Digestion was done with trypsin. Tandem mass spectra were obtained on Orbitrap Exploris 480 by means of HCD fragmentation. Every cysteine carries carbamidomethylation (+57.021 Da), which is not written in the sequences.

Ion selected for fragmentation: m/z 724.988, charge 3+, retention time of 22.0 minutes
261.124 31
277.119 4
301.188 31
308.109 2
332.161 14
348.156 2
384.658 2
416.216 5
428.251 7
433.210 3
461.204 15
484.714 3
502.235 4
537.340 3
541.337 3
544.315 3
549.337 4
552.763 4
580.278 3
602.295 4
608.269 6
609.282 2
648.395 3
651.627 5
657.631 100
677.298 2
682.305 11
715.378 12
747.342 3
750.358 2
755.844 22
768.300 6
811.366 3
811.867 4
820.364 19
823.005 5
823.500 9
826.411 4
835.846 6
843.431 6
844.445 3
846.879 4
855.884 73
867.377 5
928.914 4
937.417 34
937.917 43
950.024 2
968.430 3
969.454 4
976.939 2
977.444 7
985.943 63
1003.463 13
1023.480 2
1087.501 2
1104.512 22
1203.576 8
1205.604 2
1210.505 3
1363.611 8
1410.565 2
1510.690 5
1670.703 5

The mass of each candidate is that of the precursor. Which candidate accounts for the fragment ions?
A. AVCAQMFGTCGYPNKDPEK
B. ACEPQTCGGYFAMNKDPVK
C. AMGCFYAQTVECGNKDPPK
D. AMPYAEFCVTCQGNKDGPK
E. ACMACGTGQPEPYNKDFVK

D; AMPYAEFCVTCQGNKDGPK. b and y ions with a match: 0 for A, 1 for B, 1 for C, 19 for D and 0 for E.

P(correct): 0.99
Matched peaks: 301.188 = y3, 416.216 = y4, 544.315 = y5, 715.378 = y7, 843.431 = y8, 1003.463 = y9, 502.235 = y9²⁺, 1104.512 = y10, 552.763 = y10²⁺, 1203.576 = y11, 602.295 = y11²⁺, 1363.611 = y12, 682.305 = y12²⁺, 1510.690 = y13, 755.844 = y13²⁺, 820.364 = y14²⁺, 855.884 = y15²⁺, 937.417 = y16²⁺, 985.943 = y17²⁺, 657.631 = y17³⁺, 826.411 = y8-NH3, 811.366 = y14-H2O²⁺, 846.879 = y15-H2O²⁺, 976.939 = y17-H2O²⁺, 261.124 = PY internal, 277.119 = EF internal, 308.109 = FC internal, 332.161 = PYA internal, 348.156 = AEF internal, 461.204 = PYAE internal, 608.269 = PYAEF internal, 768.300 = PYAEFC internal, 811.867 = y14-H2O²⁺ 13C, 937.917 = y16²⁺ 13C